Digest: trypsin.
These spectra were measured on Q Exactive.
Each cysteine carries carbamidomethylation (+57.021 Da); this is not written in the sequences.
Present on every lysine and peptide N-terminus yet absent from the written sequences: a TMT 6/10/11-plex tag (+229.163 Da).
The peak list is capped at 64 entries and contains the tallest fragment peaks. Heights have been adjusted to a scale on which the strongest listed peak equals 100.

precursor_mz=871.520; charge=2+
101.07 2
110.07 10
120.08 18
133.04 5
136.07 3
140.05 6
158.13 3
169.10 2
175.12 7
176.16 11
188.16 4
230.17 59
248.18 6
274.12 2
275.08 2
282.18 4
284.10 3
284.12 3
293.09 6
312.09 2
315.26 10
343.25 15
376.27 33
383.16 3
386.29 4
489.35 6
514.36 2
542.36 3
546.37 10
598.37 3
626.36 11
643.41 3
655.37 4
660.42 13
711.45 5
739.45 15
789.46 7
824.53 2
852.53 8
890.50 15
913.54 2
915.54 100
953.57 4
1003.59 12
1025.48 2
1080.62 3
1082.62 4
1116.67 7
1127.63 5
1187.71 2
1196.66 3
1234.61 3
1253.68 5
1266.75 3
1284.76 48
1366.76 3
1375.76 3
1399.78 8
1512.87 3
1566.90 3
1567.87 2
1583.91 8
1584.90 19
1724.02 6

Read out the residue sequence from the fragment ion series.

The neutral mass calculated from the precursor m/z 871.520 and charge 2+ is 1741.025 Da.

Stepping through the y ions from the C-terminus, beginning from water plus a proton (19.018):
y1 376.27: +357.25 = K(+229.16)
y2 489.35: +113.08 = L/I
y3 546.37: +57.02 = G
y4 660.42: +114.05 = N
y5 789.46: +129.04 = E
y6 890.50: +101.04 = T
y7 1003.59: +113.09 = L/I
y8 1116.67: +113.08 = L/I
y9 1187.71: +71.04 = A
y10 1284.76: +97.05 = P
y11 1399.78: +115.02 = D
Mass difference, last y ion to MH+: 342.25 = L/I with the terminal +229.16

b ladder, starting at 1.007 for a proton, read from the N-terminus:
b1 343.25: +342.24 = L/I with the terminal +229.16
b? 626.36: +283.11 = an unassigned stretch
b? 739.45: +113.09 = L/I
b? 852.53: +113.08 = L/I
b? 953.57: +101.04 = T
b? 1082.62: +129.05 = E
b? 1196.66: +114.04 = N
b? 1253.68: +57.02 = G
b? 1366.76: +113.08 = L/I
Last b ion to MH+ minus water: 357.26 = K(+229.16)

The peptide matched here is LDPALLTENGIK; its mass is calculated as 1741.039 Da. The ladders do not distinguish L from I.

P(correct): 99%
Labelled peaks:
y(1)	376.27
y(2)	489.35
y(3)	546.37
y(4)	660.42
y(5)	789.46
y(6)	890.50
y(7)	1003.59
y(8)	1116.67
y(9)	1187.71
y(10)	1284.76
y(11)	1399.78
b(1)	343.25
b(4)	626.36
b(5)	739.45
b(6)	852.53
b(7)	953.57
b(8)	1082.62
b(9)	1196.66
b(10)	1253.68
b(11)	1366.76
y(10)-H2O	1266.75
a(1)	315.26
a(4)	598.37
a(5)	711.45
a(6)	824.53
internal PA	169.10
internal PAL	282.18
internal DPA	284.12
tag ion	230.17